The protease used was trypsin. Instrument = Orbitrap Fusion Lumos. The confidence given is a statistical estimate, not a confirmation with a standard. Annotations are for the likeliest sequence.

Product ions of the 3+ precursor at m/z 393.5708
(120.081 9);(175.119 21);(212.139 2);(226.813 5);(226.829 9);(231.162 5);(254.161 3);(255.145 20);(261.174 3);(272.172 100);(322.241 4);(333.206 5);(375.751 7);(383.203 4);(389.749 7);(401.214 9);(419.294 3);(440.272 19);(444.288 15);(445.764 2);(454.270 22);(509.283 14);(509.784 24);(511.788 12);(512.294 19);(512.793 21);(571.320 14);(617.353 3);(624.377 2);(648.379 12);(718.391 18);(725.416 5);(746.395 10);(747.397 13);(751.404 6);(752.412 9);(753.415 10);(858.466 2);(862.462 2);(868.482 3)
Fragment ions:
- 175.12: y1
- 272.17: y2
- 401.21: y3
- 571.32: y5
- 718.39: y6
- 231.16: b1 2+
- 333.21: b3 2+
- 389.75: b4 2+
- 454.27: b5 2+
- 254.16: y2-H2O
- 255.15: y2-NH3
- 383.20: y3-H2O
- 648.38: b3-NH3
- 120.08: immonium F
Peptide: [TMTpro]-RFGIEPR (confidence 0.99)
Molecular formula: C47[13C]7H88N14[15N]2O13 | Error: +1.1 ppm | Bonds covered: 6 of 6 | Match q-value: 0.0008 | Measured neutral mass: 1177.691 Da